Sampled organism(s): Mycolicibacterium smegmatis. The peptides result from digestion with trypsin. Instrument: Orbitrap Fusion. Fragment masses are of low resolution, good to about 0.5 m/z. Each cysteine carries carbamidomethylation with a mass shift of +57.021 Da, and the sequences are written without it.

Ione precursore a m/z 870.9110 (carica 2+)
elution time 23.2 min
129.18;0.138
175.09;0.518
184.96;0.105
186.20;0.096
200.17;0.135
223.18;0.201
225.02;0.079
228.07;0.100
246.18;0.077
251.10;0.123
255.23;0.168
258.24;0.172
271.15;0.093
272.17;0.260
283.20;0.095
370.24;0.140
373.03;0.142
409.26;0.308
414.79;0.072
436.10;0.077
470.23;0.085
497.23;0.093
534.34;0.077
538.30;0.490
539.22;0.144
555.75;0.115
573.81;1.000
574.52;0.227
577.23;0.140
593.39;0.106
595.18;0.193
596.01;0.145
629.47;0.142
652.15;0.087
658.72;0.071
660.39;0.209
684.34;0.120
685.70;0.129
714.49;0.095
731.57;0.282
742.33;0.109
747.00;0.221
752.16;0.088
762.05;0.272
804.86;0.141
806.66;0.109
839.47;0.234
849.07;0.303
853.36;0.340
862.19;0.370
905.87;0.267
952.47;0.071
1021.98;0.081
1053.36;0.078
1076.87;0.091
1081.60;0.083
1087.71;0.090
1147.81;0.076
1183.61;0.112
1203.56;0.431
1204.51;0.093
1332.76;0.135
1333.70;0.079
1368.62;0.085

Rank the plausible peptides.
  TRDGEETISVDEHPR (confidence 99%)

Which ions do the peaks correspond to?
175.09 y(1) | 538.30 y(4) | 1203.56 b(11) | 862.19 p-H2O++ | 409.26 y(3) | 272.17 y(2) | 839.47 y(7) | 660.39 a(6) | 258.24 b(2) | 255.23 y(2)-NH3 | 539.22 y(4) 13C | 742.33 y(13)++ | 1204.51 b(11) 13C | 1368.62 y(12) | 952.47 y(8)

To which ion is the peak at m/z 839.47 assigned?
The ion y(7) gives the peak at m/z 839.47; it corresponds to the last 7 residues (SVDEHPR), charge 1+.